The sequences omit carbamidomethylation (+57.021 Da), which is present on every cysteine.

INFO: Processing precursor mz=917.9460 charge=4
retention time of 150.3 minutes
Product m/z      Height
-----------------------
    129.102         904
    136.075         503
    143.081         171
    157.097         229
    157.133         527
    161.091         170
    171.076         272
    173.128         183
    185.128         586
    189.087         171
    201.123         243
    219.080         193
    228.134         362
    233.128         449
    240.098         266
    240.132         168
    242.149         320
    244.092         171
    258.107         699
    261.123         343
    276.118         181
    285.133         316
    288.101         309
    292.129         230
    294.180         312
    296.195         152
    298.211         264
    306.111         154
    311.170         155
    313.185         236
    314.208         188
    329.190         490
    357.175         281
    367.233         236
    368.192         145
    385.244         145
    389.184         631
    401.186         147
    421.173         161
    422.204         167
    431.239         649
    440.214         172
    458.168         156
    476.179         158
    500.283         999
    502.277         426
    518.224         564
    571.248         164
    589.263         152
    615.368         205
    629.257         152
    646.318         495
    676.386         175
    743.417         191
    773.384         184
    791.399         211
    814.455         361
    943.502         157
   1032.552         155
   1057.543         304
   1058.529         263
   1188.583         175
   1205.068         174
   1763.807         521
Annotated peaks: 294.180 y(2) +FK; 431.239 y(3) +H; 502.277 y(4) +A; 615.368 y(5) +L; 743.417 y(6) +Q; 814.455 y(7) +A; 943.502 y(8) +E; 1057.543 y(9) +N; 1188.583 y(10) +M; 1763.807 y(15); 1205.068 y(20)^2; 189.087 b(2) +TS; 276.118 b(3) +S; 791.399 b(8); 1032.552 b(11) +IAG; 129.102 y(1)-H2O; 171.076 b(2)-H2O; 258.107 b(3)-H2O; 476.179 b(5)-H2O; 589.263 b(6)-H2O; 773.384 b(8)-H2O; 161.091 a(2); 228.134 internal-AGV; 242.149 internal-IAG; 288.101 internal-SSM-H2O; 296.195 internal-SIL-H2O; 298.211 internal-ILA; 306.111 internal-SSM; 313.185 internal-AQL; 314.208 internal-SIL; 357.175 internal-AGVE; 385.244 internal-SILA; 389.184 internal-PYQ; 421.173 internal-YQE; 518.224 internal-EPYQ; 646.318 internal-PYQEK; 136.075 Y immonium
Likeliest peptide: TSSMSILAIAGVEPYQEKPGEEYMNEAQLAHFK, probability 0.90
Modified residues: none; Elemental formula: C162H250N40O53S2; Monoisotopic mass: 3667.7538 Da; Explained intensity: 61%; Bond coverage: 15 of 32; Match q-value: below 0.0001; From protein: RNA polymerase-binding transcription factor DksA (dksA, B4EUD7); Species: Proteus mirabilis; Precursor neutral mass: 3667.755 Da; Order taken from the database: T1-S2, M4-A8, I9-G11, V12-E13, P14-K18, P19-Y23, F32-K33

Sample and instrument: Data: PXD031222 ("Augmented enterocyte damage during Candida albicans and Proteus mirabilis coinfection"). The study's record names Candida albicans and Proteus mirabilis HI4320. The study asks why coinfection of enterocytes with Candida albicans and Proteus mirabilis causes more host cell damage than either microbe alone. For proteomics, P. mirabilis was grown in plain cell culture medium (KBM) or in Candida-conditioned KBM (CCM) for 5 h. Bacterial pellets (proteome) and supernatants (secretome) were analysed to compare hemolysin HpmA abundance. Recorded for this sample: strain: HI4320; medium: KBM cell culture medium; treatment: none (unconditioned medium); time: 5 h. Digest: trypsin. The peptides were measured on Q Exactive HF.